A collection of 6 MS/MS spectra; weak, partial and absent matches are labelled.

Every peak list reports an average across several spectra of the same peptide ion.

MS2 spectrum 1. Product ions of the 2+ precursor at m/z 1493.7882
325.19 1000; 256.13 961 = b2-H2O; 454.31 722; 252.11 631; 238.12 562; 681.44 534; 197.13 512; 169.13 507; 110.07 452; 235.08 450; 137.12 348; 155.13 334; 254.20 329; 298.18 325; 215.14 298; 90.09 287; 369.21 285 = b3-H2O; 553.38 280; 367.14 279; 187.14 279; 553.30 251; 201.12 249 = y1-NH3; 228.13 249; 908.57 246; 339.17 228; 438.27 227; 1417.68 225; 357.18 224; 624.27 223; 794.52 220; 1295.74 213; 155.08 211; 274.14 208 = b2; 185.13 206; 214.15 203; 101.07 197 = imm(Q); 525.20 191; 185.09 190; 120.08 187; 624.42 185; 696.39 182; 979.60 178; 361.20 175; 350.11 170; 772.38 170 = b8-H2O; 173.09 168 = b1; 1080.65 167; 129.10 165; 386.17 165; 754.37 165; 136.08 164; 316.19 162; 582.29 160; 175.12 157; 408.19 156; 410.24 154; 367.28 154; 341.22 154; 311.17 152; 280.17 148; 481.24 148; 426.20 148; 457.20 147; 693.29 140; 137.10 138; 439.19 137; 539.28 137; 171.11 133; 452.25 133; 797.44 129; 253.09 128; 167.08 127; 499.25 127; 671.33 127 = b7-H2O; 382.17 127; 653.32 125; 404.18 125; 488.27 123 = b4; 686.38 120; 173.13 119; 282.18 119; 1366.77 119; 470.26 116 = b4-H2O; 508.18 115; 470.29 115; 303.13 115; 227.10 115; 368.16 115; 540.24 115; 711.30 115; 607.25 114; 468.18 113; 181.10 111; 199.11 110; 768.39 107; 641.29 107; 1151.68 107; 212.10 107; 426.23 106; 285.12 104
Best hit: [Propionamide]-TTITSGGTPVQIDNTAGSATANLGAVSLVK[Propionamide]
Assignment confidence: possible

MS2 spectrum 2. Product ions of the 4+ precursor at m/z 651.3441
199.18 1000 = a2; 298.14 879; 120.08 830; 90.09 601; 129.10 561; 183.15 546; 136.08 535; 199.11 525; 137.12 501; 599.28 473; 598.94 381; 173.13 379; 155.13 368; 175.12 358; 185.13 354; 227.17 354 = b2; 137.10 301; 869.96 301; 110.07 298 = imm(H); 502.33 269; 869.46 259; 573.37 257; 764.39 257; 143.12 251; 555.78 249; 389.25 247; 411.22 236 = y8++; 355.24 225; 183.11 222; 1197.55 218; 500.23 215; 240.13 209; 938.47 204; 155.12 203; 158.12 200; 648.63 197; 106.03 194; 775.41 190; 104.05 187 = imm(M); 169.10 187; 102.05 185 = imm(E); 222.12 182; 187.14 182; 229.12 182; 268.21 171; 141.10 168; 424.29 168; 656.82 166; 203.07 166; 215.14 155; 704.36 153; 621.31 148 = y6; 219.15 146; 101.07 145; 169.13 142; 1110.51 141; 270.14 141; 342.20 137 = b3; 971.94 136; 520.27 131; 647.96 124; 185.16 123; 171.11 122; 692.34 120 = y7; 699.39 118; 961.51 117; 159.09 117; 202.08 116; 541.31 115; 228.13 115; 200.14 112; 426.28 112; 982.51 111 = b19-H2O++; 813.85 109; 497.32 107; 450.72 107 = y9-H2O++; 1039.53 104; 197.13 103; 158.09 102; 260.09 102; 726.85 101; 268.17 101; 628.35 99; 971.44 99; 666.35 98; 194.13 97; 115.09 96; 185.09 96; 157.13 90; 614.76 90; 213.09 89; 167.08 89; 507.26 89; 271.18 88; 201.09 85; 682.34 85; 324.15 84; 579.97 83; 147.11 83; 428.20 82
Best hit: LIDSIIPEPLGGAHR[Deamidated]NPEAMAASLK[Deamidated]
Assignment confidence: possible

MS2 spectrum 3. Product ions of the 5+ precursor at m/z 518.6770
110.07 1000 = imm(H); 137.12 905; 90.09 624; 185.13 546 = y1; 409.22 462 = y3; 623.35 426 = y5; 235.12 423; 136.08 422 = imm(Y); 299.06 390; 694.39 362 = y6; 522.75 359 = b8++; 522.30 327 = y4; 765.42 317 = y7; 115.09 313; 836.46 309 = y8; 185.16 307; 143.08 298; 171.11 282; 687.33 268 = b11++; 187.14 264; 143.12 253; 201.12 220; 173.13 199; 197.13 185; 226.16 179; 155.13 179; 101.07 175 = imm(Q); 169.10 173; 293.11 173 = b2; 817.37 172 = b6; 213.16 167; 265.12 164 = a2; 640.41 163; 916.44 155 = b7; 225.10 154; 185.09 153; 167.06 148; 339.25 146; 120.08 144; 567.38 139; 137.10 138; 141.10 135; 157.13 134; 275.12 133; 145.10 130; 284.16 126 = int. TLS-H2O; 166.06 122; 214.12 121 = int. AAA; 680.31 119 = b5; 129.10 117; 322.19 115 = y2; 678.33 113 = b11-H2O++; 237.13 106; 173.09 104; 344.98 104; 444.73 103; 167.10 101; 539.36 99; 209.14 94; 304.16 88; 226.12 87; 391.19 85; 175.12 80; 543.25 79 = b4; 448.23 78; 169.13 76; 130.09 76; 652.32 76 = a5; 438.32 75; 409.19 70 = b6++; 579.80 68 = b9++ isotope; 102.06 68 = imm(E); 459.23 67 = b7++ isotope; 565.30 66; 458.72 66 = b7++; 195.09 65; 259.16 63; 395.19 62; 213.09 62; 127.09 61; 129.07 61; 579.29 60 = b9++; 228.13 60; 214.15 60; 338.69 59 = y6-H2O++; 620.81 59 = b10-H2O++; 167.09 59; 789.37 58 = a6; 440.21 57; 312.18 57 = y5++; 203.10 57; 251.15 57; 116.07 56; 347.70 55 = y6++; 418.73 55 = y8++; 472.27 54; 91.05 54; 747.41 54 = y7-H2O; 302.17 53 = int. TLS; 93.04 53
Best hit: YELHHHVQITDPAIVAAATLSHR[Label:13C(6)15N(4)]
Assignment confidence: confident
Molecular formula: C109[13C]6H179N31[15N]4O33; Matched intensity: 43%; Bonds covered: 16 of 22

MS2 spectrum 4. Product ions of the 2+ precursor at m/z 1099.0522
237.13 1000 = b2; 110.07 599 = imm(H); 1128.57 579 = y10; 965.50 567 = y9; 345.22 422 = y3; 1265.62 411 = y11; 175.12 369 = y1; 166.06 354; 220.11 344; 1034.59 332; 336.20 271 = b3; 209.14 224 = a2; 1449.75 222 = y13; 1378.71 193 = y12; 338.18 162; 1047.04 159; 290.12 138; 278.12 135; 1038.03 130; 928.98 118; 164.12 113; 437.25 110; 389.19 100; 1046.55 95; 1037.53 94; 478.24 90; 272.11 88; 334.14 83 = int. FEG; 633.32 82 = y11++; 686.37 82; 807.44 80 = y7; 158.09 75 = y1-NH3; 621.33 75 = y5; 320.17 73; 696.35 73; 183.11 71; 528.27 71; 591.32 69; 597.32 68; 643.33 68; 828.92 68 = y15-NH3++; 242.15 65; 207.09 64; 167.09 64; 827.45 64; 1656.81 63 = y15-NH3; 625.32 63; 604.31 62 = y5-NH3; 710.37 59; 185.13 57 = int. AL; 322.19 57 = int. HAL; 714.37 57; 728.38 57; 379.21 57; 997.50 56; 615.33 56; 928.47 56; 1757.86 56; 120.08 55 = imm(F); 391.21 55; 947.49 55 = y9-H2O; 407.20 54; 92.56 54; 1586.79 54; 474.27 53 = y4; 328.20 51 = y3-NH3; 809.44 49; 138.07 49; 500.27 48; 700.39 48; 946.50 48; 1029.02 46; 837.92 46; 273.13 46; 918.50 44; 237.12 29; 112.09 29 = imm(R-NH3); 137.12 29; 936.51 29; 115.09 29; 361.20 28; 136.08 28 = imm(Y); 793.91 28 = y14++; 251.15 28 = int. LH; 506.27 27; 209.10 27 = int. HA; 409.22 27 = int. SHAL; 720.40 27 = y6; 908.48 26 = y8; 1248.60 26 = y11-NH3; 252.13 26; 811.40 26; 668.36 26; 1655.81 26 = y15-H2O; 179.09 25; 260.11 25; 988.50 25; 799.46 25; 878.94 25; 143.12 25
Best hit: VHVM[Carbamidomethyl]SHALHYGTSVFEGIR
Assignment confidence: confident
Molecular formula: C98H149N29O27S; Matched intensity: 55%; Bonds covered: 15 of 18

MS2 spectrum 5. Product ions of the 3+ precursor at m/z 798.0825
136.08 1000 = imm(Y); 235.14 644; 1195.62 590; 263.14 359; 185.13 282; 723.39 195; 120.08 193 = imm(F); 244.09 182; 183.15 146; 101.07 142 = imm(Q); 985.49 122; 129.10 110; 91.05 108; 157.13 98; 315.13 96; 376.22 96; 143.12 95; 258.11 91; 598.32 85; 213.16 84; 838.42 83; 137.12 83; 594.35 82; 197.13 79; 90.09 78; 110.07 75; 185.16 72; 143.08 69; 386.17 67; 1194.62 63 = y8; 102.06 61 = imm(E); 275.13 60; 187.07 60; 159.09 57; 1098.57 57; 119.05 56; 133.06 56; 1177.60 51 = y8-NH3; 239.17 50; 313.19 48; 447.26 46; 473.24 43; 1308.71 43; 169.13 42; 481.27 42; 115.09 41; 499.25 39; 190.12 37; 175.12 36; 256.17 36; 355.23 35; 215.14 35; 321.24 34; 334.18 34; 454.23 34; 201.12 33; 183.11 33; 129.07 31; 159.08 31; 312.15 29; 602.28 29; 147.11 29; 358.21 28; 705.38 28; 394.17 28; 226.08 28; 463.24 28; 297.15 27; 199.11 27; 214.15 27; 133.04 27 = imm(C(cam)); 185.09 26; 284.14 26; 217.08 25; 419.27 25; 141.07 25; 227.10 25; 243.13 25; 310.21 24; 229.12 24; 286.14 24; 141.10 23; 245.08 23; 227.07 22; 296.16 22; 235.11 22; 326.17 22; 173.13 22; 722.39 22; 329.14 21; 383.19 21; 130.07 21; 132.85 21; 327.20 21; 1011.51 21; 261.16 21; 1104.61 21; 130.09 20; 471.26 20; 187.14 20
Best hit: Y[Carbamidomethyl]VLAVAADQLPLFDELC[Carbamidomethyl]K[Carbamidomethyl]R[Carbamidomethyl]
Assignment confidence: possible
Other possibilities: Y[Carbamidomethyl]VLAVAADQLPLFDE[Carbamidomethyl]LC[Carbamidomethyl]KR[Carbamidomethyl] (unlikely); Y[Carbamidomethyl]VLAVAADQLPLFD[Carbamidomethyl]ELC[Carbamidomethyl]KR[Carbamidomethyl] (unlikely); LAASPM[Oxidation]VARNERLSGYAGSAGVAK (unlikely)

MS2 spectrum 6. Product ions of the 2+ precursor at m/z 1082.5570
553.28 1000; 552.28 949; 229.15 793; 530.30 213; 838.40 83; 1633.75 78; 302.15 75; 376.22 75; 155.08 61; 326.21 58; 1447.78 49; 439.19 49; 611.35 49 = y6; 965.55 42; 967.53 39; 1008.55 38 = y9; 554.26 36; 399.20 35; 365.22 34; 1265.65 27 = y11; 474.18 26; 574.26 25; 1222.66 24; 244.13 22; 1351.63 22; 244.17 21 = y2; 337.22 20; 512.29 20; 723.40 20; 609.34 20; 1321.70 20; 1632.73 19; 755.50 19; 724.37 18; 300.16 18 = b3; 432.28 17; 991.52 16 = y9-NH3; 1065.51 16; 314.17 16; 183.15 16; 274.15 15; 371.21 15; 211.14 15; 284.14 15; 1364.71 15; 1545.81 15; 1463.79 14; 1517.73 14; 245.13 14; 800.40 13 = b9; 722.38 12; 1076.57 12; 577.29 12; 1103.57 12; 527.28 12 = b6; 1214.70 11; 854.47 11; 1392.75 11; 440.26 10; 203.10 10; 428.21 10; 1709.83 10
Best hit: GEILGGMAAVEQPEK[Carbamyl]PAAQPK
Assignment confidence: possible
Other possibilities: [Carbamyl]-GEILGGMAAVEQPEKPAAQPK (unlikely); GEILGGMAAVEQPEKPAAQPK[Carbamyl] (unlikely)
The site of the modification is ambiguous.

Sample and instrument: The sample was sourced from Escherichia coli. Fragmented using HCD.